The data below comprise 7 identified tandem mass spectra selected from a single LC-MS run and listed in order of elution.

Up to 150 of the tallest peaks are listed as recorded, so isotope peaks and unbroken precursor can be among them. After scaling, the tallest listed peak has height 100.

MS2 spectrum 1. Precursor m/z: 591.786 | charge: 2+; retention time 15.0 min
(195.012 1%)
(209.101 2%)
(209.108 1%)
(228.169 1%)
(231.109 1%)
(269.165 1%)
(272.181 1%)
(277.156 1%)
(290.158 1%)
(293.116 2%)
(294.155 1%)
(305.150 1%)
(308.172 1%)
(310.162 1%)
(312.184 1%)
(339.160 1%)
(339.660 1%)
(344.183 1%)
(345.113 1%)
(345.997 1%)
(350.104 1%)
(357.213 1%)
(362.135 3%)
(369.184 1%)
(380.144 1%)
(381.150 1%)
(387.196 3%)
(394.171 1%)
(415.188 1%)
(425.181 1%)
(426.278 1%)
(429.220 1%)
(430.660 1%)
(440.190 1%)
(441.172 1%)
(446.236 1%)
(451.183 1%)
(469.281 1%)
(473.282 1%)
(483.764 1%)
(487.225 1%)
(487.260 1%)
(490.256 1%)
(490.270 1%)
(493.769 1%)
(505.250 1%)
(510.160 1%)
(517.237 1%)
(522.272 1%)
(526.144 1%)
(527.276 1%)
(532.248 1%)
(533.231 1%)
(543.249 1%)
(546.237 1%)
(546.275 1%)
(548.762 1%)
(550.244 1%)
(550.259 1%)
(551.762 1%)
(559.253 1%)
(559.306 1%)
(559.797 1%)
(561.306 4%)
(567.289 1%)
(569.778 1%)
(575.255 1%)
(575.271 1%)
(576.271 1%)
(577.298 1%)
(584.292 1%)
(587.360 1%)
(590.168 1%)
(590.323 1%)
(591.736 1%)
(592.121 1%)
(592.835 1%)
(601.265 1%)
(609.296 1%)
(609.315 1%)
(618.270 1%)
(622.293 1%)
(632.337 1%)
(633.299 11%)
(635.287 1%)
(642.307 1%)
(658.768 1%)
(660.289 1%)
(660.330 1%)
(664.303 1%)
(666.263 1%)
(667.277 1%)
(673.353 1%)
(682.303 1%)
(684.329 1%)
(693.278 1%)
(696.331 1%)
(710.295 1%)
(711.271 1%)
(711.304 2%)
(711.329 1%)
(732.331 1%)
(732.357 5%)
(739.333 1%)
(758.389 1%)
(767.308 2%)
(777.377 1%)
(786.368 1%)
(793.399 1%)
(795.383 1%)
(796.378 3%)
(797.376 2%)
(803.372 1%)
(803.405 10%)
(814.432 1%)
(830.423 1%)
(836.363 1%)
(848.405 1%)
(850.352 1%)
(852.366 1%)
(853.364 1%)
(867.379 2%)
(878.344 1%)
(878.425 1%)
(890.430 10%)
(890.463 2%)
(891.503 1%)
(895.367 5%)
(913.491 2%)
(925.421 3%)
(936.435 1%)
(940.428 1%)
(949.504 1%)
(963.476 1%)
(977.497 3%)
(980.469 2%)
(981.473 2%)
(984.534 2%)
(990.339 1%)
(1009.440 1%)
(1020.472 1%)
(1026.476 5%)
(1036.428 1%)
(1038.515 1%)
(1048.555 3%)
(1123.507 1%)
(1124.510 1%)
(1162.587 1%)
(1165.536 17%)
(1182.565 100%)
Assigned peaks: 473.28 y4 | 796.38 y6 | 925.42 y7 | 1026.48 y8 | 387.20 b3 | 550.26 b4 | 710.30 b5 | 767.31 b6 | 895.37 b7 | 1009.44 y8-17 | 369.18 b3-18 | 532.25 b4-18 | 533.23 b4-17 | 693.28 b5-17 | 878.34 b7-17 | 867.38 a7 | 1182.57 precursor | 797.38 y6 iso1
Best match: RTEYC[+57.0215]GQLR, probability 0.90
Intensity explained: 42%; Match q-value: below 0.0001; Precursor neutral mass: 1181.557 Da; Order not shown by the fragments: L8-R9

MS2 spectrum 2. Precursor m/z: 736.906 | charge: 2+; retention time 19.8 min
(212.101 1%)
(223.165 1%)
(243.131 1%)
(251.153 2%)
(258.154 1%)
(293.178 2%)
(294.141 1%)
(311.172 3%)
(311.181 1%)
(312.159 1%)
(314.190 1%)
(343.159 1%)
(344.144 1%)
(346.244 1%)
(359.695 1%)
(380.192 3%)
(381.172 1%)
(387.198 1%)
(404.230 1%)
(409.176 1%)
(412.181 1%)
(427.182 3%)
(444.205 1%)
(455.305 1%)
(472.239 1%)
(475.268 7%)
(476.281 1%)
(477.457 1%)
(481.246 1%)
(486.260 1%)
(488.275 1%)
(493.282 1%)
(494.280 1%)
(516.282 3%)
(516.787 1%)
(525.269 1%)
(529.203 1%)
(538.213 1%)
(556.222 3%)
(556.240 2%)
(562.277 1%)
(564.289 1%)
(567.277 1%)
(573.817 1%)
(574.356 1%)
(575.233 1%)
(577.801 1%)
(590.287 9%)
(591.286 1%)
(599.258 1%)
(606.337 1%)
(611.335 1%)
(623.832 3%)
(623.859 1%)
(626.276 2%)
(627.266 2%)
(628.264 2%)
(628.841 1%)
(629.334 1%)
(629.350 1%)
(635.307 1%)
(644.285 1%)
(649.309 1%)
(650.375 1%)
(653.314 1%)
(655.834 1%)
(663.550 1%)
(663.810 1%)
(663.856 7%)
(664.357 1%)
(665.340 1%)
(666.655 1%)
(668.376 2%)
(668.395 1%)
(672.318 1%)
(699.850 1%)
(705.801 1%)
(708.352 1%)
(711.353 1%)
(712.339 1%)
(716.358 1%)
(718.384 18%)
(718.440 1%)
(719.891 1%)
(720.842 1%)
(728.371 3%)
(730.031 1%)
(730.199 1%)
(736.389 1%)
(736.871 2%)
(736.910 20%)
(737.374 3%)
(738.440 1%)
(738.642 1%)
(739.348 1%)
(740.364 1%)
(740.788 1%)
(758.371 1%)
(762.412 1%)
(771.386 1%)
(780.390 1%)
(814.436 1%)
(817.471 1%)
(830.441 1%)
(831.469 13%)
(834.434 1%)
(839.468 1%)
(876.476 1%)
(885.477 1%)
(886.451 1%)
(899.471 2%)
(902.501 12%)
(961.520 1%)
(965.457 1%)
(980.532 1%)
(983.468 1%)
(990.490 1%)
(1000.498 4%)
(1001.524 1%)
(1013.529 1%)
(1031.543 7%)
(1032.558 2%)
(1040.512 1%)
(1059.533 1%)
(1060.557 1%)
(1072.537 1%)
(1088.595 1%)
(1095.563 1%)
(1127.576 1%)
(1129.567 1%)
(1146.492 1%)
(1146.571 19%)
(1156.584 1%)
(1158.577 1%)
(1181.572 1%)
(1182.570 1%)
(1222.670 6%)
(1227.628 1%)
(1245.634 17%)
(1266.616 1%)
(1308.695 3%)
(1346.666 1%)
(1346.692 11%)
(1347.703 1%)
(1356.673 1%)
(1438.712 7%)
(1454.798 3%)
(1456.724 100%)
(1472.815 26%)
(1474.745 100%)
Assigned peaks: 346.24 y3 | 574.36 y5 | 817.47 y7 | 980.53 y8 | 1222.67 y10 | 668.38 y11^2 | 251.15 b2 | 380.19 b3 | 493.28 b4 | 899.47 b7 | 1127.58 b9 | 564.29 b9^2 | 663.86 b11^2 | 475.27 b4-18 | 1308.70 b11-18 | 736.91 precursor^2 | 1472.82 precursor | 664.36 b11^2 iso1
Best match: HLELYKDIDKAK, probability 0.90
Intensity explained: 16%; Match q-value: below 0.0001; Precursor neutral mass: 1471.797 Da; Order not shown by the fragments: K6-D7, I8-D9, K10-A11
Likely interfering peptide: QTVDEALKDAQTR [z=2] - 590.29 y5 | 644.29 b6 | 718.38 y6 | 831.47 y7 | 902.50 y8 | 1000.50 b9 | 1031.54 y9 | 1146.57 y10 | 1346.69 y12

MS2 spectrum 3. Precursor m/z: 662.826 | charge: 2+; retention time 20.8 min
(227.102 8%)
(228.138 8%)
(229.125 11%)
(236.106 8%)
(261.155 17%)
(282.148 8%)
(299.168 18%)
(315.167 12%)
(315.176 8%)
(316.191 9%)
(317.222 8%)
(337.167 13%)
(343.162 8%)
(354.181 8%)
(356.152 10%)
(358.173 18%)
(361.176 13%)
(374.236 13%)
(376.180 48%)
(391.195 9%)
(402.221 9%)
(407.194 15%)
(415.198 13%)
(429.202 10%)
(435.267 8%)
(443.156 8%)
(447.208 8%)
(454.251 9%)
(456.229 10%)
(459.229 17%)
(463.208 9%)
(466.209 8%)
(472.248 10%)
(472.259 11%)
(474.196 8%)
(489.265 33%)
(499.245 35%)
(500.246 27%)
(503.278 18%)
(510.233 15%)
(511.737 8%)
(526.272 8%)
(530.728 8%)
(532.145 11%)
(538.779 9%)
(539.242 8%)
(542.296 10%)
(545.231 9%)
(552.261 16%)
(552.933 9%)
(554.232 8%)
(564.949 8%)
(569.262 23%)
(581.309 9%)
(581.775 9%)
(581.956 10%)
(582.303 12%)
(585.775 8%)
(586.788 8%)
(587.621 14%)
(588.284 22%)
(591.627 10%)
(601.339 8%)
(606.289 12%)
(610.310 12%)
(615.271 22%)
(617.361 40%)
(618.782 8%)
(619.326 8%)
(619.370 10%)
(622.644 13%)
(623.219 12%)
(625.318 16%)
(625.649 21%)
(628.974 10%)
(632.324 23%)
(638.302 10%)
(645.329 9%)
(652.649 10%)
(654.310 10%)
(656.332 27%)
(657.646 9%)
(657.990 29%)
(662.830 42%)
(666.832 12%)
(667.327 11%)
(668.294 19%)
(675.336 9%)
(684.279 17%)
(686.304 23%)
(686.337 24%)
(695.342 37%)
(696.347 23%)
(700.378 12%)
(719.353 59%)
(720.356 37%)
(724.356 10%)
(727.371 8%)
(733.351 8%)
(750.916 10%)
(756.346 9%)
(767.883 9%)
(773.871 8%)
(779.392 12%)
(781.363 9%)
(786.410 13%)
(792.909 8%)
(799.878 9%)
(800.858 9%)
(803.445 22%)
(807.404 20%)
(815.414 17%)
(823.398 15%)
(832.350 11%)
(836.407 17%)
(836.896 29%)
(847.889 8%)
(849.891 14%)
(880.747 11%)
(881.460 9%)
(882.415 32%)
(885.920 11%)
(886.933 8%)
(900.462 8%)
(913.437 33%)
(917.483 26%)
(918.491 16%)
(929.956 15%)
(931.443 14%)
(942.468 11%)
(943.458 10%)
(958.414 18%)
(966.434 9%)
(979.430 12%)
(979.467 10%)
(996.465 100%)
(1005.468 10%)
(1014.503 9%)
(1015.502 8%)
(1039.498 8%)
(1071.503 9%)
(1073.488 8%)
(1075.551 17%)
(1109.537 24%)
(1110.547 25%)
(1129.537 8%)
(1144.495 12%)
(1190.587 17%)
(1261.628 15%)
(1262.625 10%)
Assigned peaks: 374.24 y3 | 503.28 y4 | 632.32 y5 | 719.35 y6 | 882.42 y7 | 996.47 y8 | 1109.54 y9 | 606.29 b5 | 979.43 y8-17 | 610.31 y10-18^2 | 588.28 b5-18 | 654.31 precursor-17^2 | 720.36 y6 iso1 | 1110.55 y9 iso1
Best match: SQLNYSEENLK, probability 0.90
Intensity explained: 18%; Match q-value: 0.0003; Precursor neutral mass: 1323.637 Da; Order not shown by the fragments: S1-Q2, N9-K11
Likely interfering peptide: NLADGKGAADGTNWKIDNK [z=3] - 261.16 y2 | 299.17 b3 | 376.18 y3 | 489.27 y4 | 617.36 y5 | 656.33 b7 | 727.37 b8 | 913.44 b10 | 917.48 y7 | 1071.50 b12 | 1075.55 y9

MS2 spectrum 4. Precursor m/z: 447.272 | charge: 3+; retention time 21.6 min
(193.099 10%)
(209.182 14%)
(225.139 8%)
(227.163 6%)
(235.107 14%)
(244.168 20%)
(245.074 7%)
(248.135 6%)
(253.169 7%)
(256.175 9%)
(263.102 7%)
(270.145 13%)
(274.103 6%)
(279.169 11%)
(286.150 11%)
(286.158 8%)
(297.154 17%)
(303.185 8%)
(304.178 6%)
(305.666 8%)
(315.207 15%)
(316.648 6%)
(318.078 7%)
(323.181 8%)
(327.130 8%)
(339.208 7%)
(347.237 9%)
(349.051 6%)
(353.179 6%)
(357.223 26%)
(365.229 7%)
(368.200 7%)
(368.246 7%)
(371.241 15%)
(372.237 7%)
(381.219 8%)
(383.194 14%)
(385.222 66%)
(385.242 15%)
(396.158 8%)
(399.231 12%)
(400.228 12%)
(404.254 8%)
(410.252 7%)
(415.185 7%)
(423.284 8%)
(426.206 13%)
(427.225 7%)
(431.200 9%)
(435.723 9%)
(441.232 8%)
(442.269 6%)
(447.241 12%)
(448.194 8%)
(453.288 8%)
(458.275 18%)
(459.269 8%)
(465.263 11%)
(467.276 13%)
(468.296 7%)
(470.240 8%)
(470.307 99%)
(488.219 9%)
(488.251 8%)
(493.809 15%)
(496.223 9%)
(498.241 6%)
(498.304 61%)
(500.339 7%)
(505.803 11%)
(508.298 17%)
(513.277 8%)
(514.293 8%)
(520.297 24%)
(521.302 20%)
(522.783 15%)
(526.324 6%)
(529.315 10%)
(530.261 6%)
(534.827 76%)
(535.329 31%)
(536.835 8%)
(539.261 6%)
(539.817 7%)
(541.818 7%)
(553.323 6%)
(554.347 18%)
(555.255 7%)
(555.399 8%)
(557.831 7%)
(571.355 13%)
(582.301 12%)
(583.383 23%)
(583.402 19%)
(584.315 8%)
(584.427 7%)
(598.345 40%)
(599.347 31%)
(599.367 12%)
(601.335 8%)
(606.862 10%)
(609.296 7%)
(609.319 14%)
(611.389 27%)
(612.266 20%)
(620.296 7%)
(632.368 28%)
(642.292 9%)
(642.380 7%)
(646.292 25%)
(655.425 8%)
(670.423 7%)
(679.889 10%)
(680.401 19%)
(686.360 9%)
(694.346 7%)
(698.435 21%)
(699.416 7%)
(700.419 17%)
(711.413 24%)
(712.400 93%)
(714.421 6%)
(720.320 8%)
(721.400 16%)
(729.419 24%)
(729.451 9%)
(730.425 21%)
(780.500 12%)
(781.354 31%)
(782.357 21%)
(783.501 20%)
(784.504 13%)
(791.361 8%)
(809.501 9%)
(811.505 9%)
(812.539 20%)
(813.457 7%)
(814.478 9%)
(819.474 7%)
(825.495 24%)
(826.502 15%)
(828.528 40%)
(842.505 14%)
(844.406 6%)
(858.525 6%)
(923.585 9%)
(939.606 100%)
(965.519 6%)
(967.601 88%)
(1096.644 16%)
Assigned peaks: 244.17 y2 | 529.32 y4 | 729.42 y6 | 842.51 y7 | 256.18 b2 | 385.22 b3 | 498.30 b4 | 611.39 b5 | 811.51 b7 | 967.60 b8 | 1096.64 b9 | 711.41 y6-18 | 712.40 y6-17 | 825.50 y7-17 | 368.20 b3-17 | 680.40 b6-18 | 539.82 b9-18^2 | 357.22 a3 | 470.31 a4 | 939.61 a8 | 730.43 y6 iso1 | 826.50 y7-17 iso1
Best match: VREILSLREPK, probability 0.99
Intensity explained: 34%; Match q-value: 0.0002; Precursor neutral mass: 1338.794 Da; Order not shown by the fragments: V1-R2, S6-L7, P10-K11

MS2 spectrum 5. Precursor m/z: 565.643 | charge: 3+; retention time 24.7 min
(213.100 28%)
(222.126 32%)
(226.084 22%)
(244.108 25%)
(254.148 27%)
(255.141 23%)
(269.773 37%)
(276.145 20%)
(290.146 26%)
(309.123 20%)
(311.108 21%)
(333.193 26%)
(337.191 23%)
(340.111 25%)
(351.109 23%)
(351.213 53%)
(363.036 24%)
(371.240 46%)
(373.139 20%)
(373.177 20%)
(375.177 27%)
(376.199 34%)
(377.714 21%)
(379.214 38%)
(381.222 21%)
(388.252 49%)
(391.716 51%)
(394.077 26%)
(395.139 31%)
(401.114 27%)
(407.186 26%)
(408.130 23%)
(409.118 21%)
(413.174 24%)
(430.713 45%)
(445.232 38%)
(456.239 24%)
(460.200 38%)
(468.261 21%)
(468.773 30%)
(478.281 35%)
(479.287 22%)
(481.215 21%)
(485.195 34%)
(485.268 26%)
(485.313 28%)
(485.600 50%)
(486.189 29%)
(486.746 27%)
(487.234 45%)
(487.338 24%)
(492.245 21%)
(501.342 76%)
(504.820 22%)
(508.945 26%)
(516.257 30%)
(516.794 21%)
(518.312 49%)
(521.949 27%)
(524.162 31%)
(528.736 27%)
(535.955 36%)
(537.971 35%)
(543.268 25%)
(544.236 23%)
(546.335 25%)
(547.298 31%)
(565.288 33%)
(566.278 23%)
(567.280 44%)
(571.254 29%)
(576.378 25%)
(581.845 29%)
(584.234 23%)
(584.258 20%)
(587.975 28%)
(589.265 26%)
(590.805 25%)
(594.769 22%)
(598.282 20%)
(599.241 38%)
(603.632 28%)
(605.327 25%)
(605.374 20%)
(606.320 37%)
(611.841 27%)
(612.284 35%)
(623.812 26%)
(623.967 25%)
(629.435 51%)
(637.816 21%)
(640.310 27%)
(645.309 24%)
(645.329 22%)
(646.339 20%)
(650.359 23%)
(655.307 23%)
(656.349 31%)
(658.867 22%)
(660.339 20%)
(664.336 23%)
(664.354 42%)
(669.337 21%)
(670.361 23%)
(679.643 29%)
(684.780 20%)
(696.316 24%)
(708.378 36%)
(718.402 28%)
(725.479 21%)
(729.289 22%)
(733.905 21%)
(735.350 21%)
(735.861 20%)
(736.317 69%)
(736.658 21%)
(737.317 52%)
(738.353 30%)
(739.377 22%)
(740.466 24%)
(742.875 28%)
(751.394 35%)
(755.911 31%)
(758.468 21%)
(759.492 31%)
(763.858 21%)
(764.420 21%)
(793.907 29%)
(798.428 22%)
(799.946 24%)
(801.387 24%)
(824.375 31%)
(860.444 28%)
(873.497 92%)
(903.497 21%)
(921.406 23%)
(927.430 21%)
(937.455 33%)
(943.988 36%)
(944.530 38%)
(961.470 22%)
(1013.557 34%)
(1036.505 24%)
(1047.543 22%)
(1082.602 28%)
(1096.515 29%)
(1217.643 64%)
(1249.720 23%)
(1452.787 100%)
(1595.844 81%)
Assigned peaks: 388.25 y3 | 501.34 y4 | 629.44 y5 | 758.47 y6 | 873.50 y7 | 944.53 y8 | 1217.64 y10 | 658.87 y11^2 | 485.27 y12^3 | 508.95 y13^3 | 1595.84 y14 | 798.43 y14^2 | 379.21 b4 | 478.28 b5 | 664.35 b6 | 751.39 b7 | 376.20 b7^2 | 937.46 b9 | 740.47 y6-18 | 1013.56 y9-18 | 650.36 y11-17^2 | 718.40 y12-18^2 | 645.33 b12-18^2 | 351.21 a4 | 479.29 b5 iso1
Best match: VAAHVWSADEKLQLK, probability 0.99
Intensity explained: 22%; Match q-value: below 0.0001; Precursor neutral mass: 1693.907 Da; Order not shown by the fragments: Q13-K15

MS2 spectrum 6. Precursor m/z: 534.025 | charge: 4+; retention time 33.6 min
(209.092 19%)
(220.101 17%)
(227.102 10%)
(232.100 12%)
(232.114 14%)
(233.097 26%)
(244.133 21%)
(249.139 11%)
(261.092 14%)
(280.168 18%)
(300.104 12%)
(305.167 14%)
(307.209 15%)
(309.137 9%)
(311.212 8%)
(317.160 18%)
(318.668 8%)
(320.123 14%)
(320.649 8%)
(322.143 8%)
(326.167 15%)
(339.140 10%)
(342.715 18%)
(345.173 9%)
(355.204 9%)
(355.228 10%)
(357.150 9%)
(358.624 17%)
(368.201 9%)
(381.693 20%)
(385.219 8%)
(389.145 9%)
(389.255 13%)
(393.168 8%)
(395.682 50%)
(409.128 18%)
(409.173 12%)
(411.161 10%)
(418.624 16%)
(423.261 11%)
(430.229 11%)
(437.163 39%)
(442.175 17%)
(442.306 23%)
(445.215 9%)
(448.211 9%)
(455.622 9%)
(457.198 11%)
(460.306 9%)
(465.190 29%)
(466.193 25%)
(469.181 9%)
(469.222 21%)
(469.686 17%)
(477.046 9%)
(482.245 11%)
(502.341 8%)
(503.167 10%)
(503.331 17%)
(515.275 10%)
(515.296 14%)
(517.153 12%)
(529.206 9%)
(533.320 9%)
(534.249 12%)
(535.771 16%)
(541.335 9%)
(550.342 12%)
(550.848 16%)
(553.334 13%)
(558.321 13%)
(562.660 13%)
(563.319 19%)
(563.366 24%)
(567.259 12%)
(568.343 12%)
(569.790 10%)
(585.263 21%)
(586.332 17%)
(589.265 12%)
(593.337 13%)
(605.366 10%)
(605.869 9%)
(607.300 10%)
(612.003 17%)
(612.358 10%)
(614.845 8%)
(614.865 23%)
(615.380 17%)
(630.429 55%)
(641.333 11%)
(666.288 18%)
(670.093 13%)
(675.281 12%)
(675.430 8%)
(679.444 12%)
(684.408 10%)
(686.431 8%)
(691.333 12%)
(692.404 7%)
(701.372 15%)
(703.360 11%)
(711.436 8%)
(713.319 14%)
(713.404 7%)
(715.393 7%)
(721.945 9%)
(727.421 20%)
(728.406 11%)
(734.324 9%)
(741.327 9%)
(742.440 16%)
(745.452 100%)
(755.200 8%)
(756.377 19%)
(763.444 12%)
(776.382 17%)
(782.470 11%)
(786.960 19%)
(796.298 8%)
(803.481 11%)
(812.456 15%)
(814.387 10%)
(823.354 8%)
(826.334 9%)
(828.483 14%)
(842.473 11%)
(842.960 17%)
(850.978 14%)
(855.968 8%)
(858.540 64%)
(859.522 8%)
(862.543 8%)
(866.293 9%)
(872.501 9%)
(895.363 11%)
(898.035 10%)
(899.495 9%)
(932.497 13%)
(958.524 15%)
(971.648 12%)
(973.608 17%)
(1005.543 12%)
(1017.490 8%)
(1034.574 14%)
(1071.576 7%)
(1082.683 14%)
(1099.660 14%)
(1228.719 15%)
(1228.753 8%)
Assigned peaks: 389.26 y3 | 502.34 y4 | 630.43 y5 | 745.45 y6 | 858.54 y7 | 550.34 y9^2 | 721.95 y12^2 | 850.98 y14^2 | 307.21 y5-17^2 | 541.34 y9-18^2 | 605.37 y10-18^2 | 842.47 y14-17^2 | 605.87 y10-18^2 iso1
Best match: DGEMEESKQQLIDKLLTR, probability 0.90
Intensity explained: 15%; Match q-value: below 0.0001; Precursor neutral mass: 2132.071 Da; Order not shown by the fragments: D1-M4, S7-Q9, Q10-L11, L16-R18

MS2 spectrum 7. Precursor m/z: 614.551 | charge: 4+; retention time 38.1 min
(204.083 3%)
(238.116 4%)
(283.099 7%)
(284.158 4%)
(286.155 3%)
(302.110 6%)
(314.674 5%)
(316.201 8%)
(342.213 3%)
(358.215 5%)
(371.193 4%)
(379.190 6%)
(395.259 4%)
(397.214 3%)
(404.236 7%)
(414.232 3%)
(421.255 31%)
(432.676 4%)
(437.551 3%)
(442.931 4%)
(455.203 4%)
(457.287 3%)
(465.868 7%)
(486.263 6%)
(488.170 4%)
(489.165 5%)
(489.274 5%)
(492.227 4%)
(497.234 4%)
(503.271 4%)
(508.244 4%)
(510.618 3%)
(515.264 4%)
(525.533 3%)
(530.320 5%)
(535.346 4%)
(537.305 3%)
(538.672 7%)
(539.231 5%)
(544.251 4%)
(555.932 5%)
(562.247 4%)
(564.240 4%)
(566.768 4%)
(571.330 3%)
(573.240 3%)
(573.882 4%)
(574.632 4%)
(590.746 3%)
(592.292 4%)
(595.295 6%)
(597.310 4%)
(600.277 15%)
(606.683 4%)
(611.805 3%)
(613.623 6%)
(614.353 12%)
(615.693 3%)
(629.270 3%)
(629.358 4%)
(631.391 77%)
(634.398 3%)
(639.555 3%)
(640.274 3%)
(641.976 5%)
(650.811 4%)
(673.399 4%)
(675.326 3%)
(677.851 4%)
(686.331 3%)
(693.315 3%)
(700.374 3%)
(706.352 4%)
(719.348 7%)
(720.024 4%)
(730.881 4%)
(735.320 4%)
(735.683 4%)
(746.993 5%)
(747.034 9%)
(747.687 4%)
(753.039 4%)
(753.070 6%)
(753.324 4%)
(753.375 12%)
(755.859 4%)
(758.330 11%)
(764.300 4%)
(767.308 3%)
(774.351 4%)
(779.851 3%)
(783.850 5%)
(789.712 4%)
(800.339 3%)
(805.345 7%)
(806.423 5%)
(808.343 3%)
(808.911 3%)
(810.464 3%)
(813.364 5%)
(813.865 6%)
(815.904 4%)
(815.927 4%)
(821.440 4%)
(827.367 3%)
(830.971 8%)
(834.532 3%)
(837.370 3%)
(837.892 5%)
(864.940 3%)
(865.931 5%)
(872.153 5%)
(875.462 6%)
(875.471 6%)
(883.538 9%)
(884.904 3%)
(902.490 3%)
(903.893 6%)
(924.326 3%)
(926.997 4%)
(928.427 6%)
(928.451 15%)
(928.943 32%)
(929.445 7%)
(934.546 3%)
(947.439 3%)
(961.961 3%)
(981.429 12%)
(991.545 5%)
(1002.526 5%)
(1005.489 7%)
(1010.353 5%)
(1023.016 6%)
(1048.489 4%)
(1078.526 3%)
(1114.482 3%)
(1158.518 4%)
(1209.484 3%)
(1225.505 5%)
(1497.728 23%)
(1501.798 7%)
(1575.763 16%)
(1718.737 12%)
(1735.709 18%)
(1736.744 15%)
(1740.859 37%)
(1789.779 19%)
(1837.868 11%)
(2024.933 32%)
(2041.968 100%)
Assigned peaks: 421.26 y3 | 631.39 y5 | 316.20 y5^2 | 875.46 y7 | 706.35 y11^2 | 806.42 y13^2 | 1740.86 y14 | 928.45 y15^2 | 2041.97 y16 | 414.23 b4 | 1837.87 y15-18 | 2024.93 y16-17 | 397.21 b4-17 | 827.37 b7-17 | 592.29 b10-17^2 | 903.89 b15-18^2 | 486.26 int(ELSR)
Best match: AQTLWDELSRHNEEDPIFVR, probability 0.90
Intensity explained: 33%; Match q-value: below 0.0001; Precursor neutral mass: 2454.175 Da; Order not shown by the fragments: A1-L4, L8-S9, R10-E13, E14-D15, P16-I17, F18-R20

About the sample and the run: Species listed for the study: Saccharomyces cerevisiae and Escherichia coli str. K-12 substr. W3110. Sample details: extract: newly synthesised protein eluate (amino acid-blocked streptavidin beads). Digestion enzyme: trypsin. Mass spectrometer: Bruker Daltonics timsTOF series.